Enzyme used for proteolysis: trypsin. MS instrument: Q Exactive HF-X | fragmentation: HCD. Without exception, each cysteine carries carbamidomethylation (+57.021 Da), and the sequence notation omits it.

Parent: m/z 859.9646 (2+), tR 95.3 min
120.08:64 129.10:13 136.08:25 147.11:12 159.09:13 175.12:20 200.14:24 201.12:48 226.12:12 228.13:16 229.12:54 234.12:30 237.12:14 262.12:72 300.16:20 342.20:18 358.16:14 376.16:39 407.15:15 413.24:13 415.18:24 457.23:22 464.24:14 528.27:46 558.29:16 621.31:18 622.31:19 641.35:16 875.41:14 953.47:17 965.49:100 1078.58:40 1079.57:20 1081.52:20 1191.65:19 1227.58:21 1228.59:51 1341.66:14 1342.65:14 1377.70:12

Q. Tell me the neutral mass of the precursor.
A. 1717.915 Da, calculated as (m/z − 1.00728) × 2.

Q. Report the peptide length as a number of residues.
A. 15 residues long.

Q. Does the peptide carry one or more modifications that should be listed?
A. Nope.

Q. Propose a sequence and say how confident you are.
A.
1. DLLDAILPQLYSETK: 0.99

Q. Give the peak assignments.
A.
  129.10 y1-H2O+
  136.08 immonium Y
  147.11 y1+
  201.12 a2+
  226.12 internal PQ
  229.12 b2+
  300.16 internal LDA
  342.20 b3+
  457.23 b4+
  464.24 y4+
  528.27 b5+
  641.35 b6+
  965.49 y8+
  1078.58 y9+
  1191.65 y10+

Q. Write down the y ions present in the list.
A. y1, y4, y8, y9 and y10.

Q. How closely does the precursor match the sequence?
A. The error is +0.5 ppm relative to the theoretical m/z of 859.9642.